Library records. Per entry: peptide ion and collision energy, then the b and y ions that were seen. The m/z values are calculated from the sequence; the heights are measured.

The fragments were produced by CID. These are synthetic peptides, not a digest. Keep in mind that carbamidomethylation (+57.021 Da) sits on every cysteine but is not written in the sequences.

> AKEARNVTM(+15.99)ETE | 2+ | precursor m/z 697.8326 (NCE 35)
pico 249.108 intens. 50 (y2)
pico 329.182 intens. 40 (b3)
pico 378.151 intens. 60 (y3)
pico 509.261 intens. 90 (b9(2+))
pico 525.186 intens. 70 (y4)
pico 556.320 intens. 70 (b5)
pico 573.782 intens. 290 (b10(2+))
pico 598.267 intens. 10 (y10(2+))
pico 624.306 intens. 999 (b11(2+))
pico 626.234 intens. 90 (y5)
pico 662.314 intens. 50 (y11(2+))
pico 670.363 intens. 40 (b6)
pico 769.432 intens. 250 (b7)
pico 870.479 intens. 130 (b8)
pico 995.446 intens. 30 (y8)
pico 1017.515 intens. 150 (b9)
pico 1066.483 intens. 90 (y9)
pico 1146.557 intens. 60 (b10)
pico 1195.526 intens. 100 (y10)

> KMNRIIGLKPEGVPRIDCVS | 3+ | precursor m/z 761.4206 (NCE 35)
pico 260.143 intens. 25 (b2)
pico 365.149 intens. 49 (y3)
pico 378.731 intens. 12 (b6(2+))
pico 407.242 intens. 25 (b7(2+))
pico 423.711 intens. 12 (y7(2+))
pico 463.784 intens. 160 (b8(2+))
pico 473.245 intens. 12 (y8(2+))
pico 501.755 intens. 12 (y9(2+))
pico 527.831 intens. 925 (b9(2+))
pico 530.287 intens. 62 (b4)
pico 576.358 intens. 123 (b10(2+))
pico 593.260 intens. 25 (y5)
pico 614.803 intens. 727 (y11(2+))
pico 640.879 intens. 321 (b11(2+))
pico 643.371 intens. 136 (b5)
pico 669.390 intens. 123 (b12(2+))
pico 678.851 intens. 234 (y12(2+))
pico 718.924 intens. 345 (b13(2+))
pico 735.393 intens. 62 (y13(2+))
pico 749.361 intens. 148 (y6)
pico 756.455 intens. 37 (b6)
pico 813.476 intens. 111 (b7)
pico 820.445 intens. 25 (y15(2+))
pico 845.501 intens. 37 (b15(2+))
pico 846.414 intens. 629 (y7)
pico 902.043 intens. 12 (b16(2+))
pico 926.560 intens. 740 (b8)
pico 945.482 intens. 86 (y8)
pico 959.556 intens. 308 (b17(2+))
pico 1002.504 intens. 308 (y9)
pico 1012.060 intens. 37 (y18(2+))
pico 1039.572 intens. 74 (b18(2+))
pico 1054.655 intens. 999 (b9)
pico 1077.580 intens. 111 (y19(2+))
pico 1089.106 intens. 99 (b19(2+))
pico 1131.546 intens. 86 (y10)
pico 1228.599 intens. 999 (y11)

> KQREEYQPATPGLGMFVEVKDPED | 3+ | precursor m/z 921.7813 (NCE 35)
pico 360.140 intens. 200 (y3)
pico 417.709 intens. 20 (b6(2+))
pico 475.167 intens. 80 (y4)
pico 481.738 intens. 70 (b7(2+))
pico 530.265 intens. 30 (b8(2+))
pico 542.305 intens. 10 (b4)
pico 565.783 intens. 140 (b9(2+))
pico 603.262 intens. 210 (y5)
pico 604.779 intens. 50 (y10(2+))
pico 616.307 intens. 360 (b10(2+))
pico 664.833 intens. 20 (b11(2+))
pico 671.347 intens. 60 (b5)
pico 689.832 intens. 20 (y12(2+))
pico 693.344 intens. 40 (b12(2+))
pico 702.330 intens. 410 (y6)
pico 718.342 intens. 60 (y13(2+))
pico 749.886 intens. 230 (b13(2+))
pico 766.869 intens. 340 (y14(2+))
pico 778.397 intens. 100 (b14(2+))
pico 817.393 intens. 100 (y15(2+))
pico 831.373 intens. 210 (y7)
pico 834.410 intens. 160 (b6)
pico 843.917 intens. 270 (b15(2+))
pico 852.911 intens. 20 (y16(2+))
pico 901.438 intens. 370 (y17(2+))
pico 930.441 intens. 110 (y8)
pico 962.469 intens. 380 (b7)
pico 965.467 intens. 20 (y18(2+))
pico 966.985 intens. 160 (b17(2+))
pico 1031.507 intens. 270 (b18(2+))
pico 1059.522 intens. 40 (b8)
pico 1077.510 intens. 170 (y9)
pico 1081.041 intens. 350 (b19(2+))
pico 1130.559 intens. 90 (b9)
pico 1145.089 intens. 260 (b20(2+))
pico 1176.041 intens. 10 (y21(2+))
pico 1202.602 intens. 999 (b21(2+))
pico 1208.550 intens. 70 (y10)
pico 1231.607 intens. 200 (b10)
pico 1251.128 intens. 20 (b22(2+))
pico 1254.092 intens. 20 (y22(2+))
pico 1265.572 intens. 200 (y11)
pico 1315.650 intens. 30 (b23(2+))
pico 1318.121 intens. 30 (y23(2+))
pico 1378.656 intens. 10 (y12)
pico 1435.677 intens. 30 (y13)
pico 1532.730 intens. 300 (y14)
pico 1633.778 intens. 40 (y15)
pico 1704.815 intens. 10 (y16)
pico 1801.868 intens. 20 (y17)

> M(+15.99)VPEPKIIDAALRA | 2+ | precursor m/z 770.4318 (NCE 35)
pico 247.111 intens. 30 (b2)
pico 359.240 intens. 10 (y3)
pico 430.277 intens. 30 (y4)
pico 473.206 intens. 50 (b4)
pico 485.806 intens. 20 (y9(2+))
pico 501.314 intens. 370 (y5)
pico 534.332 intens. 470 (y10(2+))
pico 570.259 intens. 10 (b5)
pico 591.315 intens. 10 (b11(2+))
pico 598.854 intens. 20 (y11(2+))
pico 616.341 intens. 50 (y6)
pico 647.857 intens. 999 (b12(2+))
pico 696.914 intens. 50 (y13(2+))
pico 698.354 intens. 40 (b6)
pico 725.908 intens. 290 (b13(2+))
pico 729.425 intens. 200 (y7)
pico 811.438 intens. 30 (b7)
pico 842.509 intens. 150 (y8)
pico 924.522 intens. 30 (b8)
pico 970.604 intens. 20 (y9)
pico 1039.549 intens. 210 (b9)
pico 1067.657 intens. 460 (y10)
pico 1110.586 intens. 10 (b10)
pico 1196.700 intens. 30 (y11)
pico 1293.753 intens. 420 (y12)
pico 1294.708 intens. 180 (b12)

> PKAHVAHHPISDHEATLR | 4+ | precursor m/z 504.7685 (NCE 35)
pico 175.119 intens. 80 (y1)
pico 226.155 intens. 70 (b2)
pico 267.163 intens. 10 (b5(2+))
pico 288.203 intens. 20 (y2)
pico 297.192 intens. 30 (b3)
pico 363.698 intens. 150 (y6(2+))
pico 371.211 intens. 70 (b7(2+))
pico 380.200 intens. 100 (y10(3+))
pico 389.251 intens. 90 (y3)
pico 421.212 intens. 80 (y7(2+))
pico 425.886 intens. 470 (y11(3+))
pico 430.895 intens. 50 (b12(3+))
pico 434.251 intens. 130 (b4)
pico 439.741 intens. 330 (b8(2+))
pico 460.288 intens. 330 (y4)
pico 464.728 intens. 120 (y8(2+))
pico 471.573 intens. 60 (y12(3+))
pico 476.581 intens. 330 (b13(3+))
pico 488.267 intens. 90 (b9(2+))
pico 495.252 intens. 200 (y13(3+))
pico 519.595 intens. 330 (b14(3+))
pico 521.270 intens. 70 (y9(2+))
pico 528.274 intens. 90 (y14(3+))
pico 533.319 intens. 50 (b5)
pico 543.274 intens. 100 (b15(3+))
pico 544.809 intens. 90 (b10(2+))
pico 569.796 intens. 599 (y10(2+))
pico 573.961 intens. 200 (y15(3+))
pico 576.957 intens. 60 (b16(3+))
pico 588.325 intens. 50 (b11(2+))
pico 589.330 intens. 220 (y5)
pico 597.640 intens. 999 (y16(3+))
pico 604.357 intens. 40 (b6)
pico 614.652 intens. 20 (b17(3+))
pico 638.326 intens. 80 (y11(2+))
pico 640.338 intens. 220 (y17(3+))
pico 645.839 intens. 270 (b12(2+))
pico 706.855 intens. 30 (y12(2+))
pico 714.368 intens. 170 (b13(2+))
pico 726.389 intens. 60 (y6)
pico 741.415 intens. 150 (b7)
pico 742.374 intens. 150 (y13(2+))
pico 791.908 intens. 90 (y14(2+))
pico 860.437 intens. 10 (y15(2+))
pico 878.474 intens. 40 (b8)
pico 928.448 intens. 50 (y8)
pico 1138.585 intens. 20 (y10)

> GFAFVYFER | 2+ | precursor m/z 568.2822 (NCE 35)
pico 175.119 intens. 20 (y1)
pico 205.097 intens. 120 (b2)
pico 276.134 intens. 220 (b3)
pico 304.162 intens. 80 (y2)
pico 423.203 intens. 240 (b4)
pico 430.719 intens. 30 (y6(2+))
pico 451.230 intens. 240 (y3)
pico 466.237 intens. 90 (y7(2+))
pico 522.271 intens. 699 (b5)
pico 539.771 intens. 40 (y8(2+))
pico 614.293 intens. 999 (y4)
pico 685.334 intens. 200 (b6)
pico 713.362 intens. 599 (y5)
pico 832.403 intens. 70 (b7)
pico 860.430 intens. 410 (y6)
pico 931.467 intens. 270 (y7)
pico 961.445 intens. 50 (b8)

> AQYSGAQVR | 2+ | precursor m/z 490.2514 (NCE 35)
pico 175.119 intens. 50 (y1)
pico 200.103 intens. 320 (b2)
pico 274.187 intens. 40 (y2)
pico 363.166 intens. 170 (b3)
pico 390.704 intens. 40 (y7(2+))
pico 402.246 intens. 50 (y3)
pico 450.198 intens. 80 (b4)
pico 454.733 intens. 40 (y8(2+))
pico 473.283 intens. 160 (y4)
pico 507.220 intens. 30 (b5)
pico 530.305 intens. 170 (y5)
pico 578.257 intens. 20 (b6)
pico 617.337 intens. 370 (y6)
pico 706.315 intens. 20 (b7)
pico 780.400 intens. 999 (y7)
pico 805.384 intens. 30 (b8)

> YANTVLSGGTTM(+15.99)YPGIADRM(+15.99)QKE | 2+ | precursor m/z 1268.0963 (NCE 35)
pico 707.350 intens. 444 (y5)
pico 822.377 intens. 222 (y6)
pico 893.415 intens. 222 (y7)
pico 937.425 intens. 111 (y17(2+))
pico 993.967 intens. 333 (y18(2+))
pico 1130.522 intens. 111 (b21(2+))
pico 1151.046 intens. 222 (y21(2+))
pico 1160.573 intens. 999 (y10)
pico 1186.565 intens. 222 (y22(2+))
pico 1194.570 intens. 444 (b22(2+))
pico 1323.636 intens. 222 (y11)
pico 1729.788 intens. 111 (y15)
pico 1786.810 intens. 222 (y16)
pico 1828.842 intens. 111 (b18)
pico 1873.842 intens. 222 (y17)
pico 1986.926 intens. 222 (y18)

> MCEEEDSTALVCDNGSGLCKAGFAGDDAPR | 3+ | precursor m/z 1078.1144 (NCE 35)
pico 343.209 intens. 50 (y3)
pico 421.121 intens. 10 (b3)
pico 453.209 intens. 30 (y9(2+))
pico 458.236 intens. 30 (y4)
pico 488.728 intens. 10 (y10(2+))
pico 550.164 intens. 20 (b4)
pico 552.775 intens. 50 (y11(2+))
pico 573.263 intens. 50 (y5)
pico 630.284 intens. 70 (y6)
pico 632.791 intens. 20 (y12(2+))
pico 679.206 intens. 70 (b5)
pico 689.333 intens. 70 (y13(2+))
pico 701.321 intens. 50 (y7)
pico 717.843 intens. 100 (y14(2+))
pico 761.359 intens. 50 (y15(2+))
pico 789.870 intens. 50 (y16(2+))
pico 794.233 intens. 110 (b6)
pico 846.892 intens. 220 (y17(2+))
pico 848.390 intens. 100 (y8)
pico 881.265 intens. 90 (b7)
pico 904.405 intens. 290 (y18(2+))
pico 905.411 intens. 480 (y9)
pico 976.448 intens. 190 (y10)
pico 982.313 intens. 120 (b8)
pico 984.420 intens. 999 (y19(2+))
pico 1033.955 intens. 639 (y20(2+))
pico 1053.350 intens. 270 (b9)
pico 1090.497 intens. 280 (y21(2+))
pico 1104.543 intens. 20 (y11)
pico 1126.015 intens. 360 (y22(2+))
pico 1164.466 intens. 110 (b21(2+))
pico 1166.434 intens. 130 (b10)
pico 1176.539 intens. 340 (y23(2+))
pico 1192.977 intens. 20 (b22(2+))
pico 1220.055 intens. 370 (y24(2+))
pico 1264.574 intens. 50 (y12)
pico 1265.502 intens. 140 (b11)
pico 1266.511 intens. 30 (b23(2+))
pico 1277.568 intens. 260 (y25(2+))
pico 1302.030 intens. 30 (b24(2+))
pico 1330.540 intens. 20 (b25(2+))
pico 1342.090 intens. 320 (y26(2+))
pico 1377.658 intens. 20 (y13)
pico 1388.054 intens. 50 (b26(2+))
pico 1406.611 intens. 240 (y27(2+))
pico 1434.679 intens. 80 (y14)
pico 1445.567 intens. 80 (b27(2+))
pico 1471.132 intens. 599 (y28(2+))
pico 1481.086 intens. 30 (b28(2+))
pico 1529.612 intens. 20 (b29(2+))
pico 1540.560 intens. 20 (b13)
pico 1551.148 intens. 60 (y29(2+))
pico 1692.776 intens. 50 (y17)
pico 1798.656 intens. 10 (b16)
pico 1967.833 intens. 20 (y19)

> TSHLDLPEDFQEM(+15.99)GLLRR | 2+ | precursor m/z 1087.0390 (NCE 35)
pico 554.257 intens. 182 (b5)
pico 583.311 intens. 45 (y9(2+))
pico 667.341 intens. 272 (b6)
pico 761.445 intens. 45 (y6)
pico 810.414 intens. 999 (y13(2+))
pico 893.436 intens. 91 (b8)
pico 924.470 intens. 45 (y15(2+))
pico 992.999 intens. 91 (y16(2+))
pico 1008.463 intens. 500 (b9)
pico 1165.615 intens. 409 (y9)
pico 1280.642 intens. 45 (y10)
pico 1412.633 intens. 91 (b12)
pico 1619.821 intens. 45 (y13)

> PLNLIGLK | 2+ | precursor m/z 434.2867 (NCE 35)
pico 147.113 intens. 50 (y1)
pico 211.144 intens. 190 (b2)
pico 260.197 intens. 20 (y2)
pico 317.218 intens. 150 (y3)
pico 325.187 intens. 120 (b3)
pico 430.302 intens. 20 (y4)
pico 438.271 intens. 30 (b4)
pico 543.386 intens. 110 (y5)
pico 551.355 intens. 40 (b5)
pico 608.377 intens. 30 (b6)
pico 657.429 intens. 999 (y6)
pico 721.461 intens. 20 (b7)
pico 770.513 intens. 250 (y7)

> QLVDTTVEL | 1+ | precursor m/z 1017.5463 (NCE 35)
pico 341.218 intens. 33 (b3)
pico 456.245 intens. 54 (b4)
pico 461.261 intens. 22 (y4)
pico 557.293 intens. 87 (b5)
pico 658.341 intens. 261 (b6)
pico 677.335 intens. 109 (y6)
pico 757.409 intens. 999 (b7)
pico 776.404 intens. 98 (y7)
pico 886.452 intens. 956 (b8)
pico 889.488 intens. 11 (y8)

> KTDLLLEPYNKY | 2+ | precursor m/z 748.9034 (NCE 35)
pico 310.176 intens. 60 (y2)
pico 345.177 intens. 50 (b3)
pico 407.193 intens. 20 (y6(2+))
pico 424.219 intens. 40 (y3)
pico 458.261 intens. 60 (b4)
pico 520.277 intens. 10 (y8(2+))
pico 571.345 intens. 170 (b5)
pico 587.282 intens. 20 (y4)
pico 658.366 intens. 50 (b11(2+))
pico 684.429 intens. 999 (b6)
pico 684.856 intens. 240 (y11(2+))
pico 813.472 intens. 769 (b7)
pico 910.524 intens. 20 (b8)
pico 926.462 intens. 180 (y7)
pico 1039.546 intens. 100 (y8)
pico 1073.588 intens. 130 (b9)
pico 1152.630 intens. 100 (y9)
pico 1187.631 intens. 190 (b10)
pico 1267.657 intens. 60 (y10)
pico 1315.726 intens. 20 (b11)
pico 1368.705 intens. 110 (y11)